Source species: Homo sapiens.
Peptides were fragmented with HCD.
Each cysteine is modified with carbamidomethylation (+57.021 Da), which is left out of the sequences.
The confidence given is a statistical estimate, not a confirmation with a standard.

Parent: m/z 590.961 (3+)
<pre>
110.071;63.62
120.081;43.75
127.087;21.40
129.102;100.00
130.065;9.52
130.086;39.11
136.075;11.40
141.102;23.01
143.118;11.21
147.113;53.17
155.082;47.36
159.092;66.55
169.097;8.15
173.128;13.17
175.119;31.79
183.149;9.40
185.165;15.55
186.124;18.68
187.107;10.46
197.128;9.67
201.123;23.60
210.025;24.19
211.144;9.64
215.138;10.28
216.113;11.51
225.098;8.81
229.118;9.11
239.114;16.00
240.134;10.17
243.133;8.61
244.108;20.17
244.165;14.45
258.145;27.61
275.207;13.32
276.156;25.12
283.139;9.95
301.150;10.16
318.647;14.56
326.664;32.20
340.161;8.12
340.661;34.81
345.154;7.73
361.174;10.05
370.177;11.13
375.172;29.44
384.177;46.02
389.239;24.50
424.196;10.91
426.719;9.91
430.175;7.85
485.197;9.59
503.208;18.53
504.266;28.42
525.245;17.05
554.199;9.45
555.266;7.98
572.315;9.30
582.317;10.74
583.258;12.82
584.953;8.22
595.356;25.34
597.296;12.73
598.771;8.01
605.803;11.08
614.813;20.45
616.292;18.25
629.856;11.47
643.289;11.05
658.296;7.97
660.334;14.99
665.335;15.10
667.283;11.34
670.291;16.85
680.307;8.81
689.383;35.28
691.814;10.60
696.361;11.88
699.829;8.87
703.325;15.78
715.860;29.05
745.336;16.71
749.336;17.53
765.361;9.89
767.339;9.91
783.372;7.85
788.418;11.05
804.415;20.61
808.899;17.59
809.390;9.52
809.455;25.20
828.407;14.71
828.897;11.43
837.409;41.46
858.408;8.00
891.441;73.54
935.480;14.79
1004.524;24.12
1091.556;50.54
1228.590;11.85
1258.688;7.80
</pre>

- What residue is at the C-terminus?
  Residue: lysine (K).

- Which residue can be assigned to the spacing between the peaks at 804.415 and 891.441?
  It works out to 87.026, which fits serine (S) (residue mass 87.032).

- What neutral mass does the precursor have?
  Take the m/z, subtract 1.00728, multiply what remains by 3, and you get 1769.861 Da.

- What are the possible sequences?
  PGWTTHSISDGKDLEK
Assignment confidence: confident
Lower-ranked matches: nothing close

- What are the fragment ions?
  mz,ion
110.07,immonium H
127.09,a2
129.10,y1-H2O
130.09,y1-NH3
147.11,y1
155.08,b2
159.09,immonium W
173.13,internal-SI-CO
186.12,internal-GK
201.12,internal-SI
215.14,internal-LE-CO
216.11,internal-GW-CO
225.10,internal-HS
229.12,internal-DL
239.11,internal-TH
243.13,internal-LE
244.11,internal-GW
258.15,y2-H2O
276.16,y2
301.15,internal-DGK
340.16,internal-TTH
340.66,b6 2+
345.15,internal-GWT
375.17,b7-H2O 2+
384.18,b7 2+
389.24,y3
424.20,b4-H2O
504.27,y4
525.25,b5-H2O
584.95,p-H2O 3+
605.80,y11-H2O 2+
614.81,y11 2+
665.34,y12 2+
689.38,y6
691.81,b13 2+
715.86,y13 2+
749.34,b7-H2O
767.34,b7
804.42,y7
808.90,y14 2+
828.41,y15-H2O 2+
828.90,y15-NH3 2+
837.41,y15 2+
891.44,y8
1004.52,y9
1091.56,y10